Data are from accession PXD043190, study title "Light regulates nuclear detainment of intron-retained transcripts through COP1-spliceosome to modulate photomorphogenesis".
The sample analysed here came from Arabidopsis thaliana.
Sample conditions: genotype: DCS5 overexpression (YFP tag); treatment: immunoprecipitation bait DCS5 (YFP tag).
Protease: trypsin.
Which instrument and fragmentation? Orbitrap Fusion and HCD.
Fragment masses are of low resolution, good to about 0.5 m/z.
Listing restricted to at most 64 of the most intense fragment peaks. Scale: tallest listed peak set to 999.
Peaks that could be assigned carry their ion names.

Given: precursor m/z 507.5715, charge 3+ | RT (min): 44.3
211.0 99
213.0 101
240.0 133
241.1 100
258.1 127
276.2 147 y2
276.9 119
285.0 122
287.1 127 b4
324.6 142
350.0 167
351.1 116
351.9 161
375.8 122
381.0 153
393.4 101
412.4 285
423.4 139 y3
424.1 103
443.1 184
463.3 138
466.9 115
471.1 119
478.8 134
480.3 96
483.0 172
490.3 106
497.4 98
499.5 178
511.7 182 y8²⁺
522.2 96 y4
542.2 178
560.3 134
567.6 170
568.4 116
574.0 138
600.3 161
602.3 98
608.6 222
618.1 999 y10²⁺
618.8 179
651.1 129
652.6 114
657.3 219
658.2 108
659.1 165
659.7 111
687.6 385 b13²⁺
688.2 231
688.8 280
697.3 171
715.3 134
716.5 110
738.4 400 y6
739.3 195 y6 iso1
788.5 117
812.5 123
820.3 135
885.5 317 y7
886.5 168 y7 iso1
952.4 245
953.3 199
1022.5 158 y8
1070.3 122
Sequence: GAGTPDHFSEVFEK [near certain, 99%]
Bond coverage: 8 of 13
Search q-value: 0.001
Neutral mass: 1519.693 Da
Cleavage: one end was not made by the enzyme
Residues the ladder does not order: G1-T4, P5-D6, S9-E10